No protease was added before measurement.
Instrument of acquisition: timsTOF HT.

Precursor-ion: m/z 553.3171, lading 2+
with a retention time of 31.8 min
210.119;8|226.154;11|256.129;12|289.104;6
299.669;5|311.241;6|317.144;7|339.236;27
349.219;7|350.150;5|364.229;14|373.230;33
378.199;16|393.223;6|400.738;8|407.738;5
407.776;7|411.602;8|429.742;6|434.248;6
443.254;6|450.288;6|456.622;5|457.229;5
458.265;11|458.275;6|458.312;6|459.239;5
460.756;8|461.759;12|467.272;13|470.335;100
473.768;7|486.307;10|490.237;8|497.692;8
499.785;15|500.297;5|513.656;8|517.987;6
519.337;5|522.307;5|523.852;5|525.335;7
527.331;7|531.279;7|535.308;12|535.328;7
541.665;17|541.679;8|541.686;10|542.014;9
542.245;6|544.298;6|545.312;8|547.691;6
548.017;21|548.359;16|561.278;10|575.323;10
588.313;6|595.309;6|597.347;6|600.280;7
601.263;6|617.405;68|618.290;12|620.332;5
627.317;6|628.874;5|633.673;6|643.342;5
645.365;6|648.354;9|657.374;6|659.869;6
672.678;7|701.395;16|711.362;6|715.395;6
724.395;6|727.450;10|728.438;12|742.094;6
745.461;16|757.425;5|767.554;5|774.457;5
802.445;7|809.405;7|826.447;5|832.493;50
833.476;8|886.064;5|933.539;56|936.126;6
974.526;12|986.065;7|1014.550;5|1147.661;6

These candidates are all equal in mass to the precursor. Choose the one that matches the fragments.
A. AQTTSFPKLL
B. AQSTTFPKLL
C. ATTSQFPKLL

C: ATTSQFPKLL.

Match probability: 99%
Annotation: b3-H2O = 256.13, TSQ internal = 317.14, PKL internal = 339.24, y6(2+) = 373.23, y7-H2O(2+) = 407.74, y8-H2O(2+) = 458.27, y8(2+) = 467.27, y4 = 470.34, FPKL internal = 486.31, y5 = 617.41, b6-H2O = 618.29, y6-NH3 = 728.44, y6 = 745.46, y7 = 832.49, y8 = 933.54, b9 = 974.53